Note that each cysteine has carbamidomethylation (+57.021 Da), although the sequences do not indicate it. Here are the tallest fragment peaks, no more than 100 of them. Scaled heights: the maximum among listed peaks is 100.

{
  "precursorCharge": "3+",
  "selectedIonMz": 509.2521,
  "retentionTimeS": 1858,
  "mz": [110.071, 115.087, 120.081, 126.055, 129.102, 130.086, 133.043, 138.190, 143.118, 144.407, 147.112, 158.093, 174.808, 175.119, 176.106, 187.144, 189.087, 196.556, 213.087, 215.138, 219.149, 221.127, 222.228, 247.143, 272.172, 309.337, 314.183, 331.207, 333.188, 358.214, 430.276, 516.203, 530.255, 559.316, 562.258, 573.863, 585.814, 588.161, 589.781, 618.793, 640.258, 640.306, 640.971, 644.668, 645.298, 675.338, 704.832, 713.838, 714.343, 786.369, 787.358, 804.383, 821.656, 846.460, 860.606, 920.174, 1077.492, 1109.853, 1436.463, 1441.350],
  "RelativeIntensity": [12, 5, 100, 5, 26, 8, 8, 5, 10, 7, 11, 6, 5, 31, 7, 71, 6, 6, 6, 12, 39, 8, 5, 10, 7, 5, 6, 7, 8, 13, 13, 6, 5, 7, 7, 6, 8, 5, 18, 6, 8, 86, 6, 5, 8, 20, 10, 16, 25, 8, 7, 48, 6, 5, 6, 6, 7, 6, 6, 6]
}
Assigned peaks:
imm F: 120.081
imm C(cam): 133.043
y1-NH3+: 158.093
y1+: 175.119
internal TS: 189.087
a2+: 219.149
b2+: 247.143
y3-NH3+: 314.183
y3+: 331.207
y6++: 358.214
y4+: 430.276
y5+: 559.316
y10++: 589.781
y11++: 640.306
y12-H2O++: 704.832
y12++: 713.838
y12++ isotope: 714.343
ID: VFTSCTDREVGVR (99%)
Molecular formula: C63H104N20O22S; Calculated monoisotopic mass: 1524.7355 Da; Mass error: -0.7 ppm; Intensity explained: 48%; Stretches of unproven order: S4-D7, G11-V12

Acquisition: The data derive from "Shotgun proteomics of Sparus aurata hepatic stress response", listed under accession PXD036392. The sample was sourced from Sparus aurata. Sample details: material: liver; trial: net handling; time: 45 days. Enzymatic digestion was performed using trypsin. The mass spectrometer was Q Exactive.